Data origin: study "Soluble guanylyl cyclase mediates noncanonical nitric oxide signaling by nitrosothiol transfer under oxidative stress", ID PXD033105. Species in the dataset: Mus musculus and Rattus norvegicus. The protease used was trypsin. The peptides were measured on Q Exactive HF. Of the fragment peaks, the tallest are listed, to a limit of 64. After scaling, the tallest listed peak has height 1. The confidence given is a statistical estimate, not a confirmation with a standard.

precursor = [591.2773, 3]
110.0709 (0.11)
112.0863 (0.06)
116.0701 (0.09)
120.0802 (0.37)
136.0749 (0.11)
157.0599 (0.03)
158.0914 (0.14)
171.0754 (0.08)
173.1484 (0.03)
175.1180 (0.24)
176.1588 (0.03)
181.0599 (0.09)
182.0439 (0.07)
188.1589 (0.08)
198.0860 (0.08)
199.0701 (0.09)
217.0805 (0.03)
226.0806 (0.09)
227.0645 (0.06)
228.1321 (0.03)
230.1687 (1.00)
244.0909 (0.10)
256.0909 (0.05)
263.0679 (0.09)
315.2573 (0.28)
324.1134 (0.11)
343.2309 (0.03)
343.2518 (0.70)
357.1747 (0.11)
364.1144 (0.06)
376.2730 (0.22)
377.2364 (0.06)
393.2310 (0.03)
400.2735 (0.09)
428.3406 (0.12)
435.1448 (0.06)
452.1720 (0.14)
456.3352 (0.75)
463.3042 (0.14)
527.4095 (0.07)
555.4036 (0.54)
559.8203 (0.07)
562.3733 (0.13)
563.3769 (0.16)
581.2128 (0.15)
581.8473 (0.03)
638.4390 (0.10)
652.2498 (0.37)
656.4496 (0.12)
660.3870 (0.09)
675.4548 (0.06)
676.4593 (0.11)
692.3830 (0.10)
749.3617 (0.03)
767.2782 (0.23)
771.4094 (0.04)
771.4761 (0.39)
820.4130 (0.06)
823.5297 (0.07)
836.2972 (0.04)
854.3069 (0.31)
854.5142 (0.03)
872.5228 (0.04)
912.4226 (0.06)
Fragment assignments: y1 +R (175.1180), y2 +C[Methylthio] (324.1134), y3 +Q (452.1720), y4 +E (581.2128), y5 +A (652.2498), y6 +D (767.2782), y7 +S (854.3069), b1 +[TMT6plex]-L (343.2518), b2 +L (456.3352), b3 +V (555.4036), b4 +T (656.4496), b5 +D (771.4761), y1-NH3 (158.0914), y3-NH3 (435.1448), y7-H2O (836.2972), b4-H2O (638.4390), b6-CH4SO (854.5142), a1 (315.2573), a2 (428.3406), a3 (527.4095), internal TD-H2O (199.0701), internal TD (217.0805), internal DM[Oxidation] (263.0679), internal TDM[Oxidation] (364.1144), Imm-R-NH3 (112.0863), whole tag (230.1687)
Likeliest peptide: [TMT6plex]-LLVTDM[Oxidation]SDAEQC[Methylthio]R, probability 0.99
Theoretical neutral mass: 1770.8153 Da
Precursor mass error: -3.0 ppm
Measured neutral mass: 1770.810 Da
Order not shown by the fragments: none